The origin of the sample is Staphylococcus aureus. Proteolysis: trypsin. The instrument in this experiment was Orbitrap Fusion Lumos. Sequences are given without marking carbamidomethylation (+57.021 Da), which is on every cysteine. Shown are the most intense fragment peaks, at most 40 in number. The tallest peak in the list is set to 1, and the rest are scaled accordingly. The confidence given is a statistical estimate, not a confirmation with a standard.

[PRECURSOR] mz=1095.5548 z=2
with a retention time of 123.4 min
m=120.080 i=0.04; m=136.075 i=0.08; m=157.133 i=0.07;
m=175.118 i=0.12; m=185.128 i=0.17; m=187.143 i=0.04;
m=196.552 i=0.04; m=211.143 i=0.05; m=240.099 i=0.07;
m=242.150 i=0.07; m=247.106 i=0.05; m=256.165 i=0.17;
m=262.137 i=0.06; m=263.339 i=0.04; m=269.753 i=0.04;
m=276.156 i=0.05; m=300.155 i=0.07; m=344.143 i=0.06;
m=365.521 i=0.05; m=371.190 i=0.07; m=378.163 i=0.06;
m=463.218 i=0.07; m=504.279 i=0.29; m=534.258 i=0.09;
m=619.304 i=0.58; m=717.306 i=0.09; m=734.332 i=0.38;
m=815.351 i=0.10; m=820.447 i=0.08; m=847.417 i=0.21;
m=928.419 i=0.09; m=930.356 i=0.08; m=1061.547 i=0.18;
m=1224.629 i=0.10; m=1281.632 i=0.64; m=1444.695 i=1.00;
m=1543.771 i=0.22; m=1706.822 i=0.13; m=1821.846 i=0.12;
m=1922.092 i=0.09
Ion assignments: 175.12 = y1 +R; 504.28 = y4 +ITD; 619.30 = y5 +D; 734.33 = y6 +N(deam); 847.42 = y7 +I; 1061.55 = y9 +TI; 1224.63 = y10 +Y; 1281.63 = y11 +G; 1444.70 = y12 +Y; 1543.77 = y13 +V; 1706.82 = y14 +Y; 1821.85 = y15 +D; 185.13 = b2 +AL; 256.17 = b3 +A; 717.31 = y6-NH3; 157.13 = a2; 300.16 = internal ALD; 344.14 = internal IN(deam)D; 378.16 = internal DYV; 463.22 = internal ALDY; 136.08 = Imm-Y
Best candidate: ALALDYVYGYTIIN(deam)DITDR
Confidence: very high
Calculated mass: 2189.0892 Da | Backbone bonds with an ion: 14 of 18 | Protein: Uncharacterized protein SAV0968 (SAV0968, Q99VC2) | Position in protein: 163-181